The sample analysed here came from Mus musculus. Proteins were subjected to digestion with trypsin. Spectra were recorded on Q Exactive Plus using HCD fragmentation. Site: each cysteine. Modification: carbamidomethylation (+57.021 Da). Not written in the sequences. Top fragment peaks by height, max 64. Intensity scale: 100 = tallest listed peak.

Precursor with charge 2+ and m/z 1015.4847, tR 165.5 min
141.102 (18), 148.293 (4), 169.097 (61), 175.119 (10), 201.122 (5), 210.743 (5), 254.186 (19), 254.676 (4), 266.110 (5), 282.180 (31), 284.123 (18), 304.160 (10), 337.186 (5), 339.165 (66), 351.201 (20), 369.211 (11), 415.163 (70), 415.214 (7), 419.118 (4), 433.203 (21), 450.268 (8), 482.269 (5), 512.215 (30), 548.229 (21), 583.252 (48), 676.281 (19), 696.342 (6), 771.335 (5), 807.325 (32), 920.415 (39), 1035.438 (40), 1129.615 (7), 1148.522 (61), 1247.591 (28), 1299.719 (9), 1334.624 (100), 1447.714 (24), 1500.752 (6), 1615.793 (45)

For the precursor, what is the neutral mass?
Using (m/z − 1.00728) × 2, the mass is 2028.955 Da.

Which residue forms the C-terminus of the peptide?
Arginine [R].

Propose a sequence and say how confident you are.
(-17.03)-QTAMPAISVLDLMQDEER (very strong, 99%)

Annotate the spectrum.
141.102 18 int PA-CO
148.293 4 ?
169.097 61 int PA
175.119 10 y1
201.122 5 int IS
210.743 5 ?
254.186 19 ?
254.676 4 ?
266.110 5 b3-H2O
282.180 31 int PAI
284.123 18 b3
304.160 10 y2
337.186 5 ?
339.165 66 ?
351.201 20 ?
369.211 11 int PAIS
415.163 70 b4
415.214 7 ?
419.118 4 ?
433.203 21 y3
450.268 8 ?
482.269 5 ?
512.215 30 b5
548.229 21 y4
583.252 48 b6
676.281 19 y5
696.342 6 b7
771.335 5 ?
807.325 32 y6
920.415 39 y7
1035.438 40 y8
1129.615 7 ?
1148.522 61 y9
1247.591 28 y10
1299.719 9 ?
1334.624 100 y11
1447.714 24 y12
1500.752 6 ?
1615.793 45 y14

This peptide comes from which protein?
Afadin (Afdn, E9PYX7), residues 1603 to 1620.